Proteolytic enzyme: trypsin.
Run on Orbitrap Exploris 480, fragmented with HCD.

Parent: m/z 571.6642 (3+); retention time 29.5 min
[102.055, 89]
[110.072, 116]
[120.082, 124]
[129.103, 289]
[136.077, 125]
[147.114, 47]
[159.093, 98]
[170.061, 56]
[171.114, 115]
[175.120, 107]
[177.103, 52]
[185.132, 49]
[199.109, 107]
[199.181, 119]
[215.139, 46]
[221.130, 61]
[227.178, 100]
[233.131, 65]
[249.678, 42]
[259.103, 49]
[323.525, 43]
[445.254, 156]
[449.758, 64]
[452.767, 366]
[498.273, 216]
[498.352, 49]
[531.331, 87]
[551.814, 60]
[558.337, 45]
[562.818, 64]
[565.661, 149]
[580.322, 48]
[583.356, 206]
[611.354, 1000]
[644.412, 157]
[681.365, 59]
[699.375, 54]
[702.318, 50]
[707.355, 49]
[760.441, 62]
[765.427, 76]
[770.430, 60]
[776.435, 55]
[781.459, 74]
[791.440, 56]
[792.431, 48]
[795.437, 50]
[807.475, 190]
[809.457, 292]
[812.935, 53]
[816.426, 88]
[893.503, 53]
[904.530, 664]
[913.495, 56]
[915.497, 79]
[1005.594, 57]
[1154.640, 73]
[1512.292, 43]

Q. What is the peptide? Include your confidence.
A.
1. [Acetyl]-RIEGIPTPYLDRLK, 99%

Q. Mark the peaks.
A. 147.114 (y1), 531.331 (y4), 644.412 (y5), 807.475 (y6), 904.530 (y7), 452.767 (y7(2+)), 1005.594 (y8), 551.814 (y9(2+)), 221.130 (b3(2+)), 498.273 (b4), 611.354 (b5), 809.457 (b7), 129.103 (y1-H2O), 791.440 (b7-H2O), 792.431 (b7-NH3), 583.356 (a5), 781.459 (a7), 565.661 (precursor-H2O(3+)), 171.114 (int. GI), 199.109 (int. PT), 102.055 (E immonium), 136.077 (Y immonium)

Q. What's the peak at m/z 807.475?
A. m/z 807.475 is due to y6, that is, the last 6 residues (YLDRLK), charge 1+.

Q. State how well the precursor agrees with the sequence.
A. Calc. m/z 571.6613, error +5.1 ppm.